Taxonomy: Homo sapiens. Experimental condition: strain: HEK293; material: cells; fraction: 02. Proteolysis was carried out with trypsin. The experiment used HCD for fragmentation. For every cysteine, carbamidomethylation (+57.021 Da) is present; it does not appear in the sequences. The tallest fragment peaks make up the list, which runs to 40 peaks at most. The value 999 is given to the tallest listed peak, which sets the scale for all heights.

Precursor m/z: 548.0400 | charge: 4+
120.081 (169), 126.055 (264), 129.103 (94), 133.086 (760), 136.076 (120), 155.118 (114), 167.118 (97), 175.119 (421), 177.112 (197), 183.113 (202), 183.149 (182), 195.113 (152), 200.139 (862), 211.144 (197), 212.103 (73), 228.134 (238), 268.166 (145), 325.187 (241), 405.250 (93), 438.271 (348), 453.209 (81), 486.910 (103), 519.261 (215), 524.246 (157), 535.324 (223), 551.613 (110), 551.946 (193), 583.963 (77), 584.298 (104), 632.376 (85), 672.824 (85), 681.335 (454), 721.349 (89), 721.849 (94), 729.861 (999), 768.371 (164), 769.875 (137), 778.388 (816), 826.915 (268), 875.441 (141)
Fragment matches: a2 at 200.139, y1 at 175.119, b4 at 438.271, b3 at 325.187, b2 at 228.134, b5 at 535.324, y4 at 524.246, imm. Y at 136.076, y13-H2O++ at 721.849, internal-PLPP at 405.250, b6 at 632.376, y3 at 453.209
Assignment: NLPLPPPPPPRGGDLM[Oxidation]AYDR, 0.90
Monoisotopic mass: 2188.1099 Da | Mass error: +9.6 ppm | Protein: Heterogeneous nuclear ribonucleoprotein K (HNRNPK, P61978) | Residues: 306-325 | Neutral mass: 2188.131 Da